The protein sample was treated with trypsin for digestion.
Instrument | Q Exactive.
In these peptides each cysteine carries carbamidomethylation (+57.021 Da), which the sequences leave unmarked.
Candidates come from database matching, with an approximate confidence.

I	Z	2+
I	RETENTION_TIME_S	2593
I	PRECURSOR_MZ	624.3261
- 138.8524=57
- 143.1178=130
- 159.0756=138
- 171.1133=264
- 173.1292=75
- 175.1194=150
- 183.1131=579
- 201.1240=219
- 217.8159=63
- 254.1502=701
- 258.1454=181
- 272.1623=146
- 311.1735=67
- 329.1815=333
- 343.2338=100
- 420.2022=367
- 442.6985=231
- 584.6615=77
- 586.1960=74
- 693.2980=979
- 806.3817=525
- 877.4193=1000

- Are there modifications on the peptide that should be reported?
  No reportable modification.

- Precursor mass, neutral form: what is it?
  1246.638 Da [(m/z − 1.00728) × 2].

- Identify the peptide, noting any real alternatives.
  ISAVALGTDMNR
Estimated confidence: confident

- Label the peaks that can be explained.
  143.1178	int. AV-28
159.0756	int. SA
171.1133	int. AV
173.1292	a(2)
175.1194	y(1)
183.1131	b(2)-18
201.1240	b(2)
254.1502	b(3)-18
258.1454	int. SAV
272.1623	b(3)
329.1815	int. SAVA
420.2022	y(3)
693.2980	y(6)
806.3817	y(7)
877.4193	y(8)